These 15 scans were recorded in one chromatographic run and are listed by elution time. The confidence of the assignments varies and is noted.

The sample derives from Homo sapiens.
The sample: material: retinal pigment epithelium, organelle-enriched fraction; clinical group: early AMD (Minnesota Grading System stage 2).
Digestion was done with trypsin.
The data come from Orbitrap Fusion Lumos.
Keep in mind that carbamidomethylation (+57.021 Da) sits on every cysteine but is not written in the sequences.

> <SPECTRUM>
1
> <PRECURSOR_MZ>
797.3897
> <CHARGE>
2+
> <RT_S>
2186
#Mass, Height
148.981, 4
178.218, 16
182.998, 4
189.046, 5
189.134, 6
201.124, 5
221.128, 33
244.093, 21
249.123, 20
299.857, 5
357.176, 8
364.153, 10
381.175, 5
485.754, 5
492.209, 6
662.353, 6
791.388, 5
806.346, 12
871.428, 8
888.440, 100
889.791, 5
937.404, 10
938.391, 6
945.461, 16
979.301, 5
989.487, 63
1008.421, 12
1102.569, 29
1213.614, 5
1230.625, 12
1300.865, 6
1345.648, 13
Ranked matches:
#1 TFDQLTPEESKER(me) | leaning
Labelled peaks:
y1 189.134
y5 662.353
y6 791.388
y7 888.440
y8 989.487
y9 1102.569
y10 1230.625
y11 1345.648
b2 249.123
b3 364.153
b4 492.209
y10-NH3 1213.614
a2 221.128
internal-DQ 244.093
internal-DQL 357.176

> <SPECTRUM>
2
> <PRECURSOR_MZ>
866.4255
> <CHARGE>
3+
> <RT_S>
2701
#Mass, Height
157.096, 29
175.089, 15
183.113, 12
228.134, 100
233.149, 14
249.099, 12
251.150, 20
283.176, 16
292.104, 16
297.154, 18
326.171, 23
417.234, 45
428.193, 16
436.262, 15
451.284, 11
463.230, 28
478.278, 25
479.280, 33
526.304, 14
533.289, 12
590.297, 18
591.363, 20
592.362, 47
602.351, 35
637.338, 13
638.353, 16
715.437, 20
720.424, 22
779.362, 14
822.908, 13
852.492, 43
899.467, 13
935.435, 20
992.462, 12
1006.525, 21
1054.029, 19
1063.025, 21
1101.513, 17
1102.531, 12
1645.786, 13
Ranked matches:
#1 GVAMNPVEHP(ox)FGGGNHQHIGKPSTI | tentative
#2 GVAMNPVEHPFGGGNH(ox)QHIGKPSTI | doubtful
#3 GVAMNP(ox)VEHPFGGGNHQHIGKPSTI | doubtful
The site of the modification is ambiguous.
Labelled peaks (top candidate):
y2 233.149
y4 417.234
y6 602.351
y7 715.437
y8 852.492
y20++ 1063.025
b2 157.096
b3 228.134
b9 935.435
y16-NH3 1645.786
y16-H2O++ 822.908
y20-H2O++ 1054.029
internal-HI 251.150
internal-GKP 283.176
internal-PVE 326.171
internal-HIGK 436.262
internal-PVEH 463.230

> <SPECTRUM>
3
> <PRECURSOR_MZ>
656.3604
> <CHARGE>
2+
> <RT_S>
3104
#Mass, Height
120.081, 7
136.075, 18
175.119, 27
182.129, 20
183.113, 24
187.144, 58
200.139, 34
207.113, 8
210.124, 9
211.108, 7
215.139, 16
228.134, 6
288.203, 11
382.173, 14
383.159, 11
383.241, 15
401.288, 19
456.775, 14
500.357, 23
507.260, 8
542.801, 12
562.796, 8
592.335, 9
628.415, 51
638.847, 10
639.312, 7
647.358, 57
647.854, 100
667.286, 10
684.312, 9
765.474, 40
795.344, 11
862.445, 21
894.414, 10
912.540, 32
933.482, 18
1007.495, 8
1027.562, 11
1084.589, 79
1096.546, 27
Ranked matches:
#1 QPGRFDE(-h2o)VLIR | tentative
#2 QPGRFD(-h2o)EVLIR | doubtful
The site of the modification is ambiguous.
Source protein: Unconventional myosin-Ic (MYO1C, O00159)
Location: 633-643
Labelled peaks (top candidate):
y1 175.119
y2 288.203
y3 401.288
y4 500.357
y10++ 592.335
b6-NH3 684.312
b7-NH3 795.344
b8-NH3 894.414
b9-NH3 1007.495
precursor-H2O++ 647.358
precursor-NH3++ 647.854
Imm-F 120.081

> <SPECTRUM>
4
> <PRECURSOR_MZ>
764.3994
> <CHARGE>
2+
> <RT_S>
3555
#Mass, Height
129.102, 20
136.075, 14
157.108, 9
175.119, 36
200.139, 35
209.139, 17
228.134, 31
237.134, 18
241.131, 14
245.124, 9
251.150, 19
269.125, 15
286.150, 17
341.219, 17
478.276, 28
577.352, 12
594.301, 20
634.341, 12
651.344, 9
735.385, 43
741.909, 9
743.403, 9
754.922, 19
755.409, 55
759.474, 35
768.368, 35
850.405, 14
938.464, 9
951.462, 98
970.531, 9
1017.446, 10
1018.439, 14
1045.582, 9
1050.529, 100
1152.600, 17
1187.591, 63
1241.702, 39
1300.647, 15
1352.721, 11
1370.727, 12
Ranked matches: no confident match

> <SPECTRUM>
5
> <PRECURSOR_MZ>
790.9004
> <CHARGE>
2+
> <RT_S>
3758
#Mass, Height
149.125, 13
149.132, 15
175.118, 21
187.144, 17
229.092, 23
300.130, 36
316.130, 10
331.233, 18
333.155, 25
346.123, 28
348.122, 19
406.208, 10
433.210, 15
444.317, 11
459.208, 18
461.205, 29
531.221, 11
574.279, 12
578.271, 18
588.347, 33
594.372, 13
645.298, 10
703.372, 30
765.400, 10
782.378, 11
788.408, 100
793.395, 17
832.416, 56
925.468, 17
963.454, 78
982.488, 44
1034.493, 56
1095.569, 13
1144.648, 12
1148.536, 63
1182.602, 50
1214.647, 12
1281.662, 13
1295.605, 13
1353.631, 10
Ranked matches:
#1 NGGAVSLGHPIGMSGAR | confident
Cleavages seen: 9 of 16
Source protein: Acetyl-CoA acetyltransferase, mitochondrial (ACAT1, P24752)
Location: 377-393
Labelled peaks:
y1 175.118
y6 578.271
y8 788.408
y9 925.468
y10 982.488
y11 1095.569
y12 1182.602
y13 1281.662
b3 229.092
b4 300.130
b9 793.395
a9 765.400

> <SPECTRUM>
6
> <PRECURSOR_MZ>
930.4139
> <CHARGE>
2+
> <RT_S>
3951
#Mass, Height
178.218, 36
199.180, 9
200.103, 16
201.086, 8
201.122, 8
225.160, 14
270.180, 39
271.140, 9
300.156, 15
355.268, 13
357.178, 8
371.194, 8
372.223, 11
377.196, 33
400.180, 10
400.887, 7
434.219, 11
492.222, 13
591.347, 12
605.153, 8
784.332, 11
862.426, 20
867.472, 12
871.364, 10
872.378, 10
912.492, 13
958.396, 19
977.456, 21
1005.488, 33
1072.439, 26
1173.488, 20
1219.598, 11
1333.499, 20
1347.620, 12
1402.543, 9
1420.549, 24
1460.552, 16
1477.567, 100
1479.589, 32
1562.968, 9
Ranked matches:
#1 VGLIGSCTNSSYEDMGR(me) | leaning
Labelled peaks:
y3 377.196
y4 492.222
y6 784.332
y7 871.364
y8 958.396
y9 1072.439
y10 1173.488
y12 1420.549
y13 1477.567
b3 270.180
y12-H2O 1402.543
y13-NH3 1460.552
y16-NH3++ 872.378

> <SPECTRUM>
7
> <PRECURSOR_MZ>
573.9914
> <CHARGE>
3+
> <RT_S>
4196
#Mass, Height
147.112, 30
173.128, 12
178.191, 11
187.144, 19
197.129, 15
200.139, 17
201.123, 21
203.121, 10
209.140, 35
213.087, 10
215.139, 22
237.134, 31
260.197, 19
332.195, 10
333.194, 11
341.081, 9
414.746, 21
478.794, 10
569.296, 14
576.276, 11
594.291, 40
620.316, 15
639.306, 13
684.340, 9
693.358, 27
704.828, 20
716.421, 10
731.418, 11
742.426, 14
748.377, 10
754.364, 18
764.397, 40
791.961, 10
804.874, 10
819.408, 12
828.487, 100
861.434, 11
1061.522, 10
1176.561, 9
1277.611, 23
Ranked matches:
#1 HVELDVAKPDLTAALK | confident
Cleavages seen: 8 of 15
Source protein: Glial fibrillary acidic protein (GFAP, P14136)
Location: 221-236
Labelled peaks:
y1 147.112
y2 260.197
y8 828.487
y8++ 414.746
y9++ 478.794
y14++ 742.426
y15++ 791.961
b2 237.134
b5 594.291
b6 693.358
b7 764.397
b5-H2O 576.276
a2 209.140
internal-LT-CO 187.144
internal-LT-H2O 197.129
internal-AK 200.139
internal-PD 213.087
internal-LT 215.139
internal-PDLTAA 569.296

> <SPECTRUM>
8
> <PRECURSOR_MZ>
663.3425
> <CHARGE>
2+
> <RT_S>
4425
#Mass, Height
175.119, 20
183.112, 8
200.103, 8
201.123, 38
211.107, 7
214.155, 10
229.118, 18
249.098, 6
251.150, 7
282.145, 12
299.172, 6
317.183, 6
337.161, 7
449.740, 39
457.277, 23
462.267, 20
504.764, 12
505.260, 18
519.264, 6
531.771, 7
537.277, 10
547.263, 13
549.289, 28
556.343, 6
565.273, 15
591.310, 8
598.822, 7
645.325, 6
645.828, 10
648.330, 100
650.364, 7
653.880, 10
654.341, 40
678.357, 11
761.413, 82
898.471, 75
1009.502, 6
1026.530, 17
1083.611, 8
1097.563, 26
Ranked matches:
#1 EVAQHLGESTVR | confident
Cleavages seen: 9 of 11
Source protein: ATP synthase F(1) complex subunit beta, mitochondrial (ATP5F1B, P06576)
Location: 98-109
Labelled peaks:
y1 175.119
y4 462.267
y5 591.310
y6 648.330
y7 761.413
y8 898.471
y8++ 449.740
y9 1026.530
y10 1097.563
y10++ 549.289
y11++ 598.822
b2 229.118
b5 565.273
b6 678.357
y9-NH3 1009.502
y9-H2O++ 504.764
y9-NH3++ 505.260
b2-H2O 211.107
b3-H2O 282.145
b5-H2O 547.263
a2 201.123
a5 537.277
a6 650.364
precursor-H2O++ 654.341
internal-AQ 200.103
internal-HL 251.150
internal-VAQ 299.172
internal-AQH 337.161

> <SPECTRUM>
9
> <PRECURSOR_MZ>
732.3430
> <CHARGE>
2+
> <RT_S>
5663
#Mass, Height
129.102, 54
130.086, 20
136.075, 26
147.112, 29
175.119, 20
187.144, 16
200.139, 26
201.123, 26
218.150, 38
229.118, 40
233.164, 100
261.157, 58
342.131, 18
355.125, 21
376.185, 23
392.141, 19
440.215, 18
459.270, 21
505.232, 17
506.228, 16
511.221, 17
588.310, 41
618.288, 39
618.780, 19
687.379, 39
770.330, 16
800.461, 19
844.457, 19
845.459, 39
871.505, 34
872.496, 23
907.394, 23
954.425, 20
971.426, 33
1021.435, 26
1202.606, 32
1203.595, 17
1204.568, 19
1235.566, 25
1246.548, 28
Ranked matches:
#1 VETLNHEMYEAK | confident
Cleavages seen: 7 of 11
Source protein: Amine oxidase [flavin-containing] B (MAOB, P27338)
Location: 247-258
Labelled peaks:
y1 147.112
y2 218.150
y6 770.330
y7 907.394
y8 1021.435
y8++ 511.221
y10 1235.566
y10++ 618.288
b2 229.118
b8 954.425
b10 1246.548
y1-H2O 129.102
y1-NH3 130.086
y2-H2O 200.139
a2 201.123
Imm-Y 136.075

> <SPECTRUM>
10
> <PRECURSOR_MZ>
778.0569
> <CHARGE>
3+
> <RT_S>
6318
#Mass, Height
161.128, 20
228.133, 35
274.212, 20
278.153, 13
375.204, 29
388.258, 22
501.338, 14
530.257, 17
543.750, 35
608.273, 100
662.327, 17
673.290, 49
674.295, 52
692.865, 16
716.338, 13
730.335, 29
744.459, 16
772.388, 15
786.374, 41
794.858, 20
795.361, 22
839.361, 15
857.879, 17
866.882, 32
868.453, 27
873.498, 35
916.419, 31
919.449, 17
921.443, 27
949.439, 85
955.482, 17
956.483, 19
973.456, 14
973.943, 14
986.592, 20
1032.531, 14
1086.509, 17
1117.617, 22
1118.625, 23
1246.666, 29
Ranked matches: unknown

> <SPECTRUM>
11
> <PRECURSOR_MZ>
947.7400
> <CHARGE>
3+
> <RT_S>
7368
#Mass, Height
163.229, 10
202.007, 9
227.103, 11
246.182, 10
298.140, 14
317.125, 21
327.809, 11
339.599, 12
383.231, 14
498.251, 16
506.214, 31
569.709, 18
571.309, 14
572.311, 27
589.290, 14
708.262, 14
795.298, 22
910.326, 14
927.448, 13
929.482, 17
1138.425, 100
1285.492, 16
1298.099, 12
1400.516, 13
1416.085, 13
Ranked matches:
#1 GVCISPEAIVTADGADFPMDSSN(deam)GNCR | fairly confident
Cleavages seen: 9 of 26
Source protein: Secreted frizzled-related protein 3 (FRZB, Q92765)
Location: 145-171
Labelled peaks:
y4 506.214
y6 708.262
y7 795.298
y8 910.326
y10 1138.425
y10++ 569.709
y11 1285.492
y12 1400.516
b3 317.125
b9 927.448
internal-PE 227.103

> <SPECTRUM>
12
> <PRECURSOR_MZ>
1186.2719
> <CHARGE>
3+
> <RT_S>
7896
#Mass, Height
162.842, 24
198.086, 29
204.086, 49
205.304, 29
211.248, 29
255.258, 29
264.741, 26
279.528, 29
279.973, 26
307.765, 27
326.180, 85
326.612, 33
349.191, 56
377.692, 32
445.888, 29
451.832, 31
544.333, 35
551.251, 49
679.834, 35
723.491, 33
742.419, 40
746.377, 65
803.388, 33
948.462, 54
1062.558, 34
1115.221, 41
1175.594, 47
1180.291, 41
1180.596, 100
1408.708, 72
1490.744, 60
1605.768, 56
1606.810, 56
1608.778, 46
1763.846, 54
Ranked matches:
#1 QSKPVTTPEEIAQVATISANGDKEIGN(deam)IISDAMK | doubtful
#2 QSKPVTTPEEIAQVATISAN(deam)GDKEIGNIISDAMK | doubtful
The site of the modification is ambiguous.
Labelled peaks (top candidate):
y3 349.191
y5 551.251
y10 1062.558
y14++ 746.377
y15 1605.768
y15++ 803.388
y17 1763.846
b7 742.419
b2-H2O 198.086
b3-H2O 326.180
precursor-H2O+++ 1180.291
precursor-NH3+++ 1180.596

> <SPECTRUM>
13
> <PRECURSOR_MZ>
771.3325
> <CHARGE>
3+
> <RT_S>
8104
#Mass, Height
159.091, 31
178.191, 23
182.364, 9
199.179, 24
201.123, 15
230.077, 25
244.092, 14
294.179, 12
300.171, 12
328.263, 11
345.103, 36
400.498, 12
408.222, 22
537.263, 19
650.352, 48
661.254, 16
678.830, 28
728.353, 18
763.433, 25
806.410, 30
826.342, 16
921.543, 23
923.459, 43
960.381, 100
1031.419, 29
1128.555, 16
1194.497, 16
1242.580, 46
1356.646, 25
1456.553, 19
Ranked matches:
#1 NDDIWLVDFYAPW(ox)CGHCK | doubtful
#2 NDDIWLVDFYAP(ox)WCGHCK | doubtful
The site of the modification is ambiguous.
Labelled peaks (top candidate):
y5 661.254
y7 960.381
y8 1031.419
b2 230.077
b3 345.103
Imm-W 159.091

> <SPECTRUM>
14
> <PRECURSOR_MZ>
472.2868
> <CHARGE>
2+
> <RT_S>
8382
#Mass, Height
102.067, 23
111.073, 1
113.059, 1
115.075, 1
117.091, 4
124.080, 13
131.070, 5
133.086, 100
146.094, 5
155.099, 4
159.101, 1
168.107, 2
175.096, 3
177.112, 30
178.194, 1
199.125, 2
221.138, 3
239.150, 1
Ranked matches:
#1 KPGTSGLRK | doubtful
Labelled peaks: nothing assigned

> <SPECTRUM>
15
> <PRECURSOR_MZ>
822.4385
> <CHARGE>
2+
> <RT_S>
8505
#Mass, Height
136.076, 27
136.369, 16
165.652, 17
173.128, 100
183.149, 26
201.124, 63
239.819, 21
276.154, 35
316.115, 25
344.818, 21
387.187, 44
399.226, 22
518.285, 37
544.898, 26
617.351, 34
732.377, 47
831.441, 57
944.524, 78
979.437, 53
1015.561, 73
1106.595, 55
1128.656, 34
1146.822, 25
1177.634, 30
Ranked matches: unassigned